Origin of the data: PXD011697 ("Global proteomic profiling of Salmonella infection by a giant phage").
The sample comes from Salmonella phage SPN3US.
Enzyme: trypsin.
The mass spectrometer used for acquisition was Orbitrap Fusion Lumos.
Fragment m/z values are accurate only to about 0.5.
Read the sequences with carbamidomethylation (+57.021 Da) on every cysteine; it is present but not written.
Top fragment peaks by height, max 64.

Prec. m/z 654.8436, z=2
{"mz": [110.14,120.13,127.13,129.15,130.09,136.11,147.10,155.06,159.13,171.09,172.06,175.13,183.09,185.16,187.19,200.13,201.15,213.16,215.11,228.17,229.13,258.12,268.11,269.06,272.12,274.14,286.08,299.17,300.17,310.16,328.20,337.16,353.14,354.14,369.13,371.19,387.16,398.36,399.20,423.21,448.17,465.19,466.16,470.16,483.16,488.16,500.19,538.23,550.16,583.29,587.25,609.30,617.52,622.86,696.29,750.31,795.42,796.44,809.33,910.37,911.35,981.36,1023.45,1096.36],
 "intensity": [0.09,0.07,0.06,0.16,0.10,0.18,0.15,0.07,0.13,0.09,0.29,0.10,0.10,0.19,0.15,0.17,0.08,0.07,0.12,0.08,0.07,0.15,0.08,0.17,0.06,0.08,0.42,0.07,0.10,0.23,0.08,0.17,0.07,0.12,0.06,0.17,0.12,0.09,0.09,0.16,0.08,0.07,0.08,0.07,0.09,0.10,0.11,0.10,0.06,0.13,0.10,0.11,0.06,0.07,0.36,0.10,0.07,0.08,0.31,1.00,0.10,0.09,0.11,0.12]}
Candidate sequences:
  GNNITISADLYK 99%
Modifications: none
Calculated mass: 1307.6721 Da
Precursor error: +0.4 ppm
Share of listed intensity explained: 55%
Measured neutral mass: 1307.673 Da
Marked peaks:
147.10,y1+
310.16,y2+
423.21,y3+
538.23,y4+
609.30,y5+
696.29,y6+
809.33,y7+
910.37,y8+
1023.45,y9+
172.06,b2+
286.08,b3+
399.20,b4+
500.19,b5+
129.15,y1-H2O+
155.06,b2-NH3+
268.11,b3-H2O+
269.06,b3-NH3+
483.16,b5-NH3+
981.36,b10-H2O+
258.12,a3+
371.19,a4+
136.11,imm(Y)
911.35,y8+ M+1